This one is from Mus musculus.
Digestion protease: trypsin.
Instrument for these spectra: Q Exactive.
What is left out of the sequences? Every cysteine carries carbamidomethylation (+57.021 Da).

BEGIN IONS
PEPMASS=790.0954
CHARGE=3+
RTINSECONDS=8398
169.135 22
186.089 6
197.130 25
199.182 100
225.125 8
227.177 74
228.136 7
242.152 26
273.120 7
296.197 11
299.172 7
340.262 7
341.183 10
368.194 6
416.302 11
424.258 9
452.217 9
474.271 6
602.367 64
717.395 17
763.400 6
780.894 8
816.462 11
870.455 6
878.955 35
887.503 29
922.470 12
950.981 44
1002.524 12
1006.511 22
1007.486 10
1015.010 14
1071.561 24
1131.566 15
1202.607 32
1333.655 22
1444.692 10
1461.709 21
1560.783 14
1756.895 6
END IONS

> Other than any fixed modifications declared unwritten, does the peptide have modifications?
Nope.

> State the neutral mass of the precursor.
First m/z − 1.00728, then × 3: 2367.264 Da.

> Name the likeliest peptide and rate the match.
1) IILQGSPVVQMAEDAVDGERLK, 99%

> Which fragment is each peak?
internal PV-CO	169.14
internal QG	186.09
internal PV	197.13
a2	199.18
b2	227.18
internal VQ	228.14
internal LQ	242.15
internal QGS	273.12
internal PVV	296.20
internal LQG	299.17
b3	340.26
internal GSPV	341.18
y3	416.30
internal PVVQ	424.26
y5	602.37
y6	717.40
y14 2+	780.89
y7	816.46
y16 2+	878.96
y8	887.50
y17 2+	922.47
y18 2+	950.98
y9	1002.52
y19 2+	1015.01
y20 2+	1071.56
y10	1131.57
y11	1202.61
y12	1333.66
y13-NH3	1444.69
y13	1461.71
y14	1560.78
y16	1756.90